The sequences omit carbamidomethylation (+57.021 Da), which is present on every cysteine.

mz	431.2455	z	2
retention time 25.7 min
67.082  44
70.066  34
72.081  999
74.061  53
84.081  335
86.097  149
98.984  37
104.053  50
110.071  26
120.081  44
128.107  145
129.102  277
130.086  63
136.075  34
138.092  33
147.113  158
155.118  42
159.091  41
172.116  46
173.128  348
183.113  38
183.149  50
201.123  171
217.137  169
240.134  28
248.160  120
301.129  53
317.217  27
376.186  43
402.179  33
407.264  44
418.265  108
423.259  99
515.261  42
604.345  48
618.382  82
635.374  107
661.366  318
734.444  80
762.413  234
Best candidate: VTGWGLTK
Assignment confidence: firm, 99%
Also possible: none found
Modifications: none
Chemical formula: C40H64N10O11
Explained intensity: 74%
Cleavages seen: 6 of 7
Observed mass: 860.476 Da
Annotation: 72.081 [imm(V)], 74.061 [imm(T)], 84.081 [imm(K-NH3)], 86.097 [imm(L/I)], 129.102 [y1-H2O], 130.086 [y1-NH3], 147.113 [y1], 159.091 [imm(W)], 173.128 [a2], 183.113 [b2-H2O], 201.123 [b2], 240.134 [b3-H2O], 248.160 [y2], 301.129 [internal GWG], 402.179 [internal TGWG], 418.265 [y4], 604.345 [y5], 661.366 [y6], 762.413 [y7]

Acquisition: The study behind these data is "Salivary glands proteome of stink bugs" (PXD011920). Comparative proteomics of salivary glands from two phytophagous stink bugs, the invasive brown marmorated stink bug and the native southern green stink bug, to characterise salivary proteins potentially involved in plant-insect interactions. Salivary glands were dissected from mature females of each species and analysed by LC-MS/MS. Proteolysis: trypsin. Data acquired on Q Exactive Plus.